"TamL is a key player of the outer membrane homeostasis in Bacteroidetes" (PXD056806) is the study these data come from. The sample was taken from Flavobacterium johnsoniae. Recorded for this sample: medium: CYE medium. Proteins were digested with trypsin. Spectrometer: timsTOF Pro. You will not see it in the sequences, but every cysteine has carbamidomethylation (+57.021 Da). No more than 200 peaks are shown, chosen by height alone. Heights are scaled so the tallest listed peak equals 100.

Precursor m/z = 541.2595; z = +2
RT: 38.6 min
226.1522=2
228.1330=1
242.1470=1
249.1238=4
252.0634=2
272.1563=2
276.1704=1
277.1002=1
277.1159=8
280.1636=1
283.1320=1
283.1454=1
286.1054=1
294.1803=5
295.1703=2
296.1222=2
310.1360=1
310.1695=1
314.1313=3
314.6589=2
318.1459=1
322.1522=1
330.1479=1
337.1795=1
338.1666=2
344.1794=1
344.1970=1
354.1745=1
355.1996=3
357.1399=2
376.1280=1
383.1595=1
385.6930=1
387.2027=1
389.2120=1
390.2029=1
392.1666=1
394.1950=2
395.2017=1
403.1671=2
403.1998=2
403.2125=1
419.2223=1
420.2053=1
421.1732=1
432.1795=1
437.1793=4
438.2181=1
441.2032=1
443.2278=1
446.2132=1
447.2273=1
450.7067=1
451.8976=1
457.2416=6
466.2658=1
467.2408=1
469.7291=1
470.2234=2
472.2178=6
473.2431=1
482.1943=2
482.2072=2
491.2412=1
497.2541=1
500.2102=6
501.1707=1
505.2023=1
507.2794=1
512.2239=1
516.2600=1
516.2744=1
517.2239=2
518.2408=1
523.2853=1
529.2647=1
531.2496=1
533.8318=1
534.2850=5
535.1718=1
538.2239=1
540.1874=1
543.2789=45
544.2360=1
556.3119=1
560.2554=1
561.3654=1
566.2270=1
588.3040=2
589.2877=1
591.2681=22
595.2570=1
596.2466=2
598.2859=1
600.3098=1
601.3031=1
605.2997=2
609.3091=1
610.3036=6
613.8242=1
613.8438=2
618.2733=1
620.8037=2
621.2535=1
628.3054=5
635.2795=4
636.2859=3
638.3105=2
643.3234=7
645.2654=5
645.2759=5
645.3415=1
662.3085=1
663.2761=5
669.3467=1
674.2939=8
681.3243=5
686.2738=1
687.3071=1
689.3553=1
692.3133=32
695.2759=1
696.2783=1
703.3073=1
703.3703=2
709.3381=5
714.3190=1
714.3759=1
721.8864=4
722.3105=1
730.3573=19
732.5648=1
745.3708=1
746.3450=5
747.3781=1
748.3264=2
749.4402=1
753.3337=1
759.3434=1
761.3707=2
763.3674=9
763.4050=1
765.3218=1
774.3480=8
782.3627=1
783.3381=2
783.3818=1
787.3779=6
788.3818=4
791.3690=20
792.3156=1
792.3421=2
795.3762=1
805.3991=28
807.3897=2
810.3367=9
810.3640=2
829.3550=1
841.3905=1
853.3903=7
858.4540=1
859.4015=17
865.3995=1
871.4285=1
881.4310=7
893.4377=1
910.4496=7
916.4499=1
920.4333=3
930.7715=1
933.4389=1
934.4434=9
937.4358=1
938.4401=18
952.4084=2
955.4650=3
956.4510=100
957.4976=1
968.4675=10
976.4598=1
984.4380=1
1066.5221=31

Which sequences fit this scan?
FELTGNMNR
How sure: 99%
Could also be: n/a

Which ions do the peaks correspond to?
- 249.1238: a2
- 277.1159: b2
- 344.1794: ELT internal
- 390.2029: b3
- 394.1950: y7-H2O++
- 403.1998: y7++
- 420.2053: y3
- 473.2431: b4-H2O
- 491.2412: b4
- 517.2239: y4-NH3
- 591.2681: y5
- 645.2759: b6-NH3
- 662.3085: b6
- 674.2939: y6-H2O
- 692.3133: y6
- 787.3779: y7-H2O
- 788.3818: y7-H2O M+1
- 805.3991: y7
- 934.4434: y8

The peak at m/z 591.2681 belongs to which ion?
m/z 591.2681 is identified as y5, representing the last 5 residues (GNMNR), charge 1+.

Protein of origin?
Multicopper oxidase, type 3 (Fjoh_3078, A5FFC4), residues 561 to 569.

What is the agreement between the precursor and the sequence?
Theoretical m/z 541.2584; mass error +2.0 ppm.